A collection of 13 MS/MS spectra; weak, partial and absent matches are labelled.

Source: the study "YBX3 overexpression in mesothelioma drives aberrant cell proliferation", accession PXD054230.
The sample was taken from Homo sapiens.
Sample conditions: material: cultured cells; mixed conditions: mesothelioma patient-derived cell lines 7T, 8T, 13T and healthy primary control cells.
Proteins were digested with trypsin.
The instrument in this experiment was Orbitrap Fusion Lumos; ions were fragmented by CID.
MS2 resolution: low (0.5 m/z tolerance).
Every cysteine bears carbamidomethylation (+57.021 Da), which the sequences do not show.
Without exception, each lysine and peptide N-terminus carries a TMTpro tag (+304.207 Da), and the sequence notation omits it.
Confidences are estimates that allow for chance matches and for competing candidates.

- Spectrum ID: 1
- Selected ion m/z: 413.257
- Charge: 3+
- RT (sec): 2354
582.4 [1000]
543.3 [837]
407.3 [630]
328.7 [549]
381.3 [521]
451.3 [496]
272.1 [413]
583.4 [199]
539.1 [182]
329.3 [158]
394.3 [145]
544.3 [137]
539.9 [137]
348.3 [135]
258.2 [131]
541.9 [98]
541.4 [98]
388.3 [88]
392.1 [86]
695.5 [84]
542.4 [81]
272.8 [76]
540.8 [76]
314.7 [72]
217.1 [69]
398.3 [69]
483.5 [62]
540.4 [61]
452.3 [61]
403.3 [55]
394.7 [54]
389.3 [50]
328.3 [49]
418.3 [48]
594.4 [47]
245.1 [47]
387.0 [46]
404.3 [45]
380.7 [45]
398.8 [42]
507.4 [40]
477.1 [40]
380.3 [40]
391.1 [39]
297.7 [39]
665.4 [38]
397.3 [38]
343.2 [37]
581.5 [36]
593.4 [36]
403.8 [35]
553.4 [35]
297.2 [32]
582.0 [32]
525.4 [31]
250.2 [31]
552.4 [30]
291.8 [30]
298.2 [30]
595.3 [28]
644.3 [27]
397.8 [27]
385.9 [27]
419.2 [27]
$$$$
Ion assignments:
mz,ion
543.3,y5
272.1,y5++
328.7,y6++
582.4,b2
695.5,b3
348.3,b3++
407.3,precursor-H2O+++
544.3,y5 isotope
583.4,b2 isotope
Likeliest peptide: YNLIVVGR
Probability: 70%

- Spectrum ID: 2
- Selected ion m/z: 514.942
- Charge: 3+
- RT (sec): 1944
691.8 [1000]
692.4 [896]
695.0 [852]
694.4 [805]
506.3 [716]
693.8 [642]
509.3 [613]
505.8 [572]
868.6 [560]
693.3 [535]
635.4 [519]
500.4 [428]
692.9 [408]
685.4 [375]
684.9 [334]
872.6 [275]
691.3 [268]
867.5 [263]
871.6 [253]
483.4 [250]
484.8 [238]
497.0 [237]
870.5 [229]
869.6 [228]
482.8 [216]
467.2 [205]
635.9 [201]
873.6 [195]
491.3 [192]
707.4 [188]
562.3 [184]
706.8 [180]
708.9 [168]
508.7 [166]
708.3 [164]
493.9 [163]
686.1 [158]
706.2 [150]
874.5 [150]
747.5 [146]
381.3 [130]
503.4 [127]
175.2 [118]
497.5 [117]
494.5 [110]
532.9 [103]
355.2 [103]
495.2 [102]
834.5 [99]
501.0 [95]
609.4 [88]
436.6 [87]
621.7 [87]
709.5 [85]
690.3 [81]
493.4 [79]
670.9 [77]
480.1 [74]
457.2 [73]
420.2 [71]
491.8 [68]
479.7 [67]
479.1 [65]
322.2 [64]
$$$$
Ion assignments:
mz,ion
175.2,y1
562.3,y4
690.3,y5
747.5,y6
834.5,y7
355.2,b3++
491.3,b6++
635.4,b8++
684.9,b9++
692.4,b3-NH3
509.3,precursor-H2O+++
Likeliest peptide: RFTSGQCQVR
Probability: 98%

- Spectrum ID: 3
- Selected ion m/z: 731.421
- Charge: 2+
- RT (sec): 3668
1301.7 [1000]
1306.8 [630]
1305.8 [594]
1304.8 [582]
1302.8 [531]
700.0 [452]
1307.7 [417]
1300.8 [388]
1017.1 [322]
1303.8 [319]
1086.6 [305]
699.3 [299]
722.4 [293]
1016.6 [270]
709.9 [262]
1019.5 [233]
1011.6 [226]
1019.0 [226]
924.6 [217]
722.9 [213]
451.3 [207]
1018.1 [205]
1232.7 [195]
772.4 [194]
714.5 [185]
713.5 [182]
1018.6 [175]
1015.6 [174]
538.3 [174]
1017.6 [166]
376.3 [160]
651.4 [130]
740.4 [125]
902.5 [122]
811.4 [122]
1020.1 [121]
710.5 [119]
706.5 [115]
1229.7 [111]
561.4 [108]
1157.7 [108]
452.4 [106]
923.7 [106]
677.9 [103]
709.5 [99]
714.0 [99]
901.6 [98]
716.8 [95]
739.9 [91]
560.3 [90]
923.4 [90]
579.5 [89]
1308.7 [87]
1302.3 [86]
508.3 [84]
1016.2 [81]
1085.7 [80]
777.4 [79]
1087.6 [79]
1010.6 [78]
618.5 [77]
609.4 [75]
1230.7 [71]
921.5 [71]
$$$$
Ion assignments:
mz,ion
451.3,y1
538.3,y2
1086.6,y6
376.3,b1
924.6,b5
1011.6,b6
921.5,y5-H2O
651.4,b3 or y3
811.4,y4 or b4
722.4,precursor-H2O++
1087.6,y6 isotope
Likeliest peptide: AFQCLSK
Probability: 90%

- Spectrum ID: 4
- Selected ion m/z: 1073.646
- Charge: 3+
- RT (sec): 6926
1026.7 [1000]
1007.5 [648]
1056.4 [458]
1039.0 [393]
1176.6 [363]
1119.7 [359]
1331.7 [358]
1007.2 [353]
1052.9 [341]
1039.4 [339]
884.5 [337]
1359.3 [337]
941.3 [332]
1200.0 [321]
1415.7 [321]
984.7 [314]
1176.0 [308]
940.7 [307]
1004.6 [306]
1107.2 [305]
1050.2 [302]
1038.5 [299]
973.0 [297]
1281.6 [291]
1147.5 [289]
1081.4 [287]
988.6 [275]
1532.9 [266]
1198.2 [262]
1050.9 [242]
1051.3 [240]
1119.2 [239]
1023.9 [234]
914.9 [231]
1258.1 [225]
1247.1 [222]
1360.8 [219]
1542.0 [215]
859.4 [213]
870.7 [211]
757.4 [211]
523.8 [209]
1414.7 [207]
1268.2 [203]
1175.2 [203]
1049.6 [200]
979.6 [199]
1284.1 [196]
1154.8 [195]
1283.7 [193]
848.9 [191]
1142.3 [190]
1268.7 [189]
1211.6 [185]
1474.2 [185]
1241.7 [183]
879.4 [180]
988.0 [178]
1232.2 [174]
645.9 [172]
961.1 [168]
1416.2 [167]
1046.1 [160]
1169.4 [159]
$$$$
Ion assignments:
mz,ion
757.4,y6
870.7,y7
1414.7,b11
848.9,b14++
1026.7,b18++
1175.2,b21++
1232.2,b22++
961.1,b17-H2O++
Likeliest peptide: MEAPAELLAALPALATALALLLAWLLVR
Probability: 60%

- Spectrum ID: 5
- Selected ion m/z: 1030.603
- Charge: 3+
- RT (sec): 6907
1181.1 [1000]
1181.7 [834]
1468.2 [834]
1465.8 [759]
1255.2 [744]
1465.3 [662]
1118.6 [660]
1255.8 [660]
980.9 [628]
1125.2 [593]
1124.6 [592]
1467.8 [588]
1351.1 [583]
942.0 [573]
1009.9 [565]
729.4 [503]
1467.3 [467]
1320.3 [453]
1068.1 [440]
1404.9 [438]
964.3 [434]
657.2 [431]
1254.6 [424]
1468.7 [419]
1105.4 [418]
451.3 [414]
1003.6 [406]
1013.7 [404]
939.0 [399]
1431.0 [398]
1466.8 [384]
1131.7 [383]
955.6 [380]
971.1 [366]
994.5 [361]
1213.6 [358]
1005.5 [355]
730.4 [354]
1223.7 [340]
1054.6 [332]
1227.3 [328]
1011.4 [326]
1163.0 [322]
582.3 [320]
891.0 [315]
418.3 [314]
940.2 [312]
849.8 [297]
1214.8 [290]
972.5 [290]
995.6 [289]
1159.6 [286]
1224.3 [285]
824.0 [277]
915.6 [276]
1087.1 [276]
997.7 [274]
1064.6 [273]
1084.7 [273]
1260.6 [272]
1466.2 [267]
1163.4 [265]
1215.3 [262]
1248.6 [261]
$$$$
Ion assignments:
mz,ion
451.3,y1
582.3,y2
729.4,y3
955.6,y5
1084.7,y6
1213.6,y7
915.6,y10++
418.3,b1
1131.7,b7
1260.6,b8
939.0,b11++
1003.6,b12++
1068.1,b13++
1124.6,b14++
1181.1,b15++
1255.2,b16++
1320.3,b17++
Likeliest peptide: LQLETEIEALKEELLFMK
Probability: 99%

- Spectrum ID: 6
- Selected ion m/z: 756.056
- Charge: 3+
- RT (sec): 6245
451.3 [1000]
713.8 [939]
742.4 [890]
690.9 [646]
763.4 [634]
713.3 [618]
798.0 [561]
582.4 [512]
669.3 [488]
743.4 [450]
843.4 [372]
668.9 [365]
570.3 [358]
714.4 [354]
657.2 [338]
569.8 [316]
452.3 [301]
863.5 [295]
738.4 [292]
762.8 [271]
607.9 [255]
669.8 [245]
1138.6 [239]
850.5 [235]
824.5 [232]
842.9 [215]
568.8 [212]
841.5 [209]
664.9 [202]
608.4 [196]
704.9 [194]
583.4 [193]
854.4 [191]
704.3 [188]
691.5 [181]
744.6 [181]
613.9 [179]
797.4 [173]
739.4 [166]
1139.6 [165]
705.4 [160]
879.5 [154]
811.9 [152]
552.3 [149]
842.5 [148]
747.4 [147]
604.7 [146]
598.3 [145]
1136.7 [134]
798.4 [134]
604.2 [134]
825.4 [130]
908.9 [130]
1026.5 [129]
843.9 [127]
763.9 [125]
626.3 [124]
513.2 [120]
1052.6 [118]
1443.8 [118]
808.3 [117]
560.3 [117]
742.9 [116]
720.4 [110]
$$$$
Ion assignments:
mz,ion
451.3,y1
582.4,y2
742.4,y3
841.5,y4
1138.6,b7
570.3,b7++
713.8,b10++
762.8,b11++
842.9,b12++
668.9,b9-H2O++
704.3,b10-H2O++
850.5,a5
452.3,y1 isotope
583.4,y2 isotope
1139.6,b7 isotope
Likeliest peptide: SELEDFLSEAVCMK
Probability: 90%

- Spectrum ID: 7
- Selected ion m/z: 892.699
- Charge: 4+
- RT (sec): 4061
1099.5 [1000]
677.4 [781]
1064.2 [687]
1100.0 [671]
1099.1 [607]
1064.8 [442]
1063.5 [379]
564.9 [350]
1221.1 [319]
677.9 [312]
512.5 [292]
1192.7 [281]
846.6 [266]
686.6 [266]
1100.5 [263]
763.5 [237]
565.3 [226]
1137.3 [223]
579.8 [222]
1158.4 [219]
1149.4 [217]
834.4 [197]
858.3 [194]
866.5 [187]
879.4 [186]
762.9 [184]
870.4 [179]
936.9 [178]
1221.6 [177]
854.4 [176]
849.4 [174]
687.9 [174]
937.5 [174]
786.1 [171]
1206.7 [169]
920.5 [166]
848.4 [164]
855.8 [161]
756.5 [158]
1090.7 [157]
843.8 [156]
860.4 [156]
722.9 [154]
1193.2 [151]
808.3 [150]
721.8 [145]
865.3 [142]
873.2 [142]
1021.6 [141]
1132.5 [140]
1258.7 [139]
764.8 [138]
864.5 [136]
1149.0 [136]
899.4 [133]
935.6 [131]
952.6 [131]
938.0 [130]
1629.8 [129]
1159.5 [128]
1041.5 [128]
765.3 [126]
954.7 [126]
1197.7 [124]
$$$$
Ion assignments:
mz,ion
1158.4,y10
579.8,y10++
879.4,y16++
1063.5,y20++
1099.5,y21++
1149.0,y22++
1221.1,y24++
1041.5,b7
564.9,b8++
860.4,b6-H2O
1159.5,y10 isotope
Likeliest peptide: ISNSATYSGSVAPANSALGQTQPSDQDTLVQR
Probability: 90%

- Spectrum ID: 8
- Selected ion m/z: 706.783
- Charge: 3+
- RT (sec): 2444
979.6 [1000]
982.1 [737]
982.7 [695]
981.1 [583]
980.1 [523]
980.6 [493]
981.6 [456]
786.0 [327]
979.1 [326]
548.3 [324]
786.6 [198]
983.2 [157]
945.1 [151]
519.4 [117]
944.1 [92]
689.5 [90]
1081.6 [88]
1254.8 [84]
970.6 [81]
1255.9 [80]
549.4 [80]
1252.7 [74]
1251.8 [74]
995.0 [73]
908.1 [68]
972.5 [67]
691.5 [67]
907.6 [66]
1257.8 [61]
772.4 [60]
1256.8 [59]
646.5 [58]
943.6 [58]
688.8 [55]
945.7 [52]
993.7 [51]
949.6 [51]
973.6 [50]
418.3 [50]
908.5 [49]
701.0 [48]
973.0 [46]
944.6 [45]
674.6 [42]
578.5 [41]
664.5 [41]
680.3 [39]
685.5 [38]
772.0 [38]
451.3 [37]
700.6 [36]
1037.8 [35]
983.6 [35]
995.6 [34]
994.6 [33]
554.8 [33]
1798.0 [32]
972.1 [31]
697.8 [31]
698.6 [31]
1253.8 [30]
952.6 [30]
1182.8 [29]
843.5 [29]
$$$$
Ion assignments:
mz,ion
451.3,y1
548.3,y2
1037.8,y4
519.4,y4++
691.5,y7++
952.6,b3
1081.6,b4
786.0,b6++
701.0,precursor-H2O+++
549.4,y2 isotope
Likeliest peptide: KSQEGKPK
Probability: 90%

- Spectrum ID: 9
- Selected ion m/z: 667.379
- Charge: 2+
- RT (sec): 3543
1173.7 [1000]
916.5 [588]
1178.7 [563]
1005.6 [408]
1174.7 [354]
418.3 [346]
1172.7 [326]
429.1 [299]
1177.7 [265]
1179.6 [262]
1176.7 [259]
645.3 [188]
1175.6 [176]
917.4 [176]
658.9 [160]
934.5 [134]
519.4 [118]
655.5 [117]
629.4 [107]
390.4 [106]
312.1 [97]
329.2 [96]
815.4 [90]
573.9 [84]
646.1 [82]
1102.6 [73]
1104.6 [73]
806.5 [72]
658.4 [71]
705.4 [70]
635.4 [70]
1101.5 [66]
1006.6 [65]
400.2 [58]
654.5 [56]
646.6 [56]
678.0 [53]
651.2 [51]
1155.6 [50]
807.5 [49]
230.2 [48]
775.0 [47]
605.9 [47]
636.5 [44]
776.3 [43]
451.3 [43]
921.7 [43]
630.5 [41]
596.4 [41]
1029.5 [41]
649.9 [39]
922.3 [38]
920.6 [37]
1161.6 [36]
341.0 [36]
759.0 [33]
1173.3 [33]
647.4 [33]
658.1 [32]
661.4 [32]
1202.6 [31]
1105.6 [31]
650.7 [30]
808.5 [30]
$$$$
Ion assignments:
mz,ion
329.2,y3
400.2,y4
629.4,y6
815.4,y7
916.5,y8
418.3,b1
519.4,b2
705.4,b3
806.5,b4
934.5,b5
1005.6,b6
1102.6,b7
312.1,y3-NH3
390.4,a1
658.4,precursor-H2O++
630.5,y6 isotope
917.4,y8 isotope
1006.6,b6 isotope
Likeliest peptide: ITWTQAPGR
Probability: 99%

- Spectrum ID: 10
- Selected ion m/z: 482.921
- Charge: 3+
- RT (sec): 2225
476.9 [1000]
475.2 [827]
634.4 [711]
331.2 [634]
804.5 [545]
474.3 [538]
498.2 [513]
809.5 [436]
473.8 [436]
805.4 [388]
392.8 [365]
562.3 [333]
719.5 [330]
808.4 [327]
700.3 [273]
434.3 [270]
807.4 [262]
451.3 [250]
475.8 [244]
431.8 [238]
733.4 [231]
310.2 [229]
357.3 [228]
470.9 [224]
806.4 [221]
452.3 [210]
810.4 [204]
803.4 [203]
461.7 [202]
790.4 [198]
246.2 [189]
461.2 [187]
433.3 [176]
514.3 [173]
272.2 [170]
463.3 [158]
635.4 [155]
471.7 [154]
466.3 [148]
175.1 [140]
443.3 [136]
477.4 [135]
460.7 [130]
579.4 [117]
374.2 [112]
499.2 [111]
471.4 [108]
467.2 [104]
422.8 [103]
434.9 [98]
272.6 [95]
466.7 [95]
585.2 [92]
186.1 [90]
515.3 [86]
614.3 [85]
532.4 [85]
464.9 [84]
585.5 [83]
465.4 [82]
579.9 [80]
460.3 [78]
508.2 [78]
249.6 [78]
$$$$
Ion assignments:
mz,ion
175.1,y1
272.2,y2
498.2,y4
249.6,y4++
585.2,y5
700.3,y6
443.3,y8++
463.3,b2
562.3,b3
374.2,b5++
431.8,b6++
475.2,b7++
476.9,precursor-H2O+++
499.2,y4 isotope
Likeliest peptide: ASVGQDSPEPR
Probability: 99%

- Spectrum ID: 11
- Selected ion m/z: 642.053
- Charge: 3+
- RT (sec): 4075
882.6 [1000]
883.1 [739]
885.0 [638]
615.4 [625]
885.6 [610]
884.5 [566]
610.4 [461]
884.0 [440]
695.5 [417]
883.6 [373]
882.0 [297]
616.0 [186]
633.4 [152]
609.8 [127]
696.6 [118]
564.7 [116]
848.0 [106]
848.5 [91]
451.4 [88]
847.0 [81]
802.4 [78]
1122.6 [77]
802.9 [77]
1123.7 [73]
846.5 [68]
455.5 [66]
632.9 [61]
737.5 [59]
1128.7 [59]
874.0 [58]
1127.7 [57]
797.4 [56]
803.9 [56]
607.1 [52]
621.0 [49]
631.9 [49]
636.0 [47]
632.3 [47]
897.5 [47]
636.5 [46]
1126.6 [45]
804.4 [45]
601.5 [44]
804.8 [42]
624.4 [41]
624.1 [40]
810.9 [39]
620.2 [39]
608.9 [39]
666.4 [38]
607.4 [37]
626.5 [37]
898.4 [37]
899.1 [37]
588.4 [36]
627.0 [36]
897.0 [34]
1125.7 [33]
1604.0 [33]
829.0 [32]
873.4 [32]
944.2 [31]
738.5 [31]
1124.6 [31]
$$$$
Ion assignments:
mz,ion
451.4,y1
695.5,y3
1127.7,y4
564.7,y4++
666.4,y6++
797.4,b6
615.4,b7++
737.5,b9++
632.3,b5-H2O
696.6,y3 isotope
Likeliest peptide: GSGSGFKPFK
Probability: 90%

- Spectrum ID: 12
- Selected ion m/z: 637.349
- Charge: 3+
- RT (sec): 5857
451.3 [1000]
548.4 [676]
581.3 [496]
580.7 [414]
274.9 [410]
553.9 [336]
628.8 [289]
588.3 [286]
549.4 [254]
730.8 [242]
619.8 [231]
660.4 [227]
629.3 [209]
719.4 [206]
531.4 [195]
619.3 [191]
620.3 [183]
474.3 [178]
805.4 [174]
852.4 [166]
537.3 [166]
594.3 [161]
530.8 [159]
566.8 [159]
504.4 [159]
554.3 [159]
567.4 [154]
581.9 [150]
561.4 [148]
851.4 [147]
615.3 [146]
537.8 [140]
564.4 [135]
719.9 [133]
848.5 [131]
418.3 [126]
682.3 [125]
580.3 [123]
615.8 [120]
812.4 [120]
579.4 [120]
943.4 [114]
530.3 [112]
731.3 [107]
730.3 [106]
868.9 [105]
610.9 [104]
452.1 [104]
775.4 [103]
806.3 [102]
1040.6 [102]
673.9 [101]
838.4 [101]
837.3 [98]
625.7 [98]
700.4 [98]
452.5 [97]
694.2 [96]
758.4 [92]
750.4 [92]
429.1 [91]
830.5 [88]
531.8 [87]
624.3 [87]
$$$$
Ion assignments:
mz,ion
451.3,y1
580.3,y2
750.4,y4
553.9,y7++
682.3,y9++
531.4,b6++
580.7,b7++
730.3,b10++
530.3,b2-NH3
Likeliest peptide: NQEQCPVAVEK
Probability: 80%

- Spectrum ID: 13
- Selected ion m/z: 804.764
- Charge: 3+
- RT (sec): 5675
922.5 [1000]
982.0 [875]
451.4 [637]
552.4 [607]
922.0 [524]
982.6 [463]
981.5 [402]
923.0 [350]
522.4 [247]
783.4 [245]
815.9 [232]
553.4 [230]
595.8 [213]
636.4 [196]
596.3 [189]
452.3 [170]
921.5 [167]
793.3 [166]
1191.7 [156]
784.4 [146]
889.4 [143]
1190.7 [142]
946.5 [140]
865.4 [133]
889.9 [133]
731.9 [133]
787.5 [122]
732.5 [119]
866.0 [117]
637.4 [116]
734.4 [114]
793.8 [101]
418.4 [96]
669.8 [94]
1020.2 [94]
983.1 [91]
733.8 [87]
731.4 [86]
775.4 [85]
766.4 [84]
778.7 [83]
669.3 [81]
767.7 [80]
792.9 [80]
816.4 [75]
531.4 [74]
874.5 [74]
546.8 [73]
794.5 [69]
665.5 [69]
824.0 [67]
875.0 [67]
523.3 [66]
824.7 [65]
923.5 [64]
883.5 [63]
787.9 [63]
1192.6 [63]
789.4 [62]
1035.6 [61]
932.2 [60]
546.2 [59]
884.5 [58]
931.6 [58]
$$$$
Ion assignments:
mz,ion
451.4,y1
522.4,y2
636.4,y3
783.4,y4
946.5,y5
418.4,b1
531.4,b2
546.2,b8++
1190.7,b9
595.8,b9++
669.3,b10++
733.8,b11++
981.5,b15++
766.4,y4-NH3
452.3,y1 isotope
523.3,y2 isotope
784.4,y4 isotope
Likeliest peptide: ILSQCGAGVFEYFNAK
Probability: 90%